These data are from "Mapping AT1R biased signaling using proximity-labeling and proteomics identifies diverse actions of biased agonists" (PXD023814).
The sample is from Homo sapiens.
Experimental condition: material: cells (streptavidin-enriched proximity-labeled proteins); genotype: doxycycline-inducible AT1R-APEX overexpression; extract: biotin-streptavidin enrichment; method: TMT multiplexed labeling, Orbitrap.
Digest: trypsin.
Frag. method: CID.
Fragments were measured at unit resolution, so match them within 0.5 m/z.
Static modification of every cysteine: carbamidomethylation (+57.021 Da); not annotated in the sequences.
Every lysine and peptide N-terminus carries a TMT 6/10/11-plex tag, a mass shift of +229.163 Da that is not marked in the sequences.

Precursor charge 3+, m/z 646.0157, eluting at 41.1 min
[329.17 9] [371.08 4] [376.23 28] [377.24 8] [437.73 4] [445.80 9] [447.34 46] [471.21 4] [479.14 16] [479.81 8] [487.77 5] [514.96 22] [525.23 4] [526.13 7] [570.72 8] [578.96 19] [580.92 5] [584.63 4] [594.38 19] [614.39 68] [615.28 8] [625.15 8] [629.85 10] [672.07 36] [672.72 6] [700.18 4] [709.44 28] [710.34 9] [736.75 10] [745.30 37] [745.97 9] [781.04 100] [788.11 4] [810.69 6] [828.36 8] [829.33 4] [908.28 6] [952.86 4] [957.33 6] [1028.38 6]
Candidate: VWNAQEAQADFAK
ID confidence: very high
Calculated monoisotopic mass: 1935.0256 Da; Mass error: -0.2 ppm; Intensity explained: 81%; Bonds covered: 10 of 12; Protein: AH receptor-interacting protein (AIP, O00170); Location: 278-290; Species: Homo sapiens; Stretches of unproven order: W2-A4
Identified fragments:
[329.17 9](b1) [371.08 4](n/a) [376.23 28](y1) [377.24 8](y1 M+1) [437.73 4](n/a) [445.80 9](y6-H2O 2+) [447.34 46](y2) [471.21 4](n/a) [479.14 16](b6 2+) [479.81 8](n/a) [487.77 5](n/a) [514.96 22](b7 2+) [525.23 4](n/a) [526.13 7](n/a) [570.72 8](n/a) [578.96 19](b8 2+) [580.92 5](n/a) [584.63 4](n/a) [594.38 19](y3) [614.39 68](b9 2+) [615.28 8](n/a) [625.15 8](n/a) [629.85 10](n/a) [672.07 36](b10 2+) [672.72 6](n/a) [700.18 4](b4) [709.44 28](y4) [710.34 9](y4 M+1) [736.75 10](n/a) [745.30 37](b11 2+) [745.97 9](n/a) [781.04 100](b12 2+) [788.11 4](n/a) [810.69 6](n/a) [828.36 8](b5) [829.33 4](b5 M+1) [908.28 6](y6) [952.86 4](n/a) [957.33 6](b6) [1028.38 6](b7)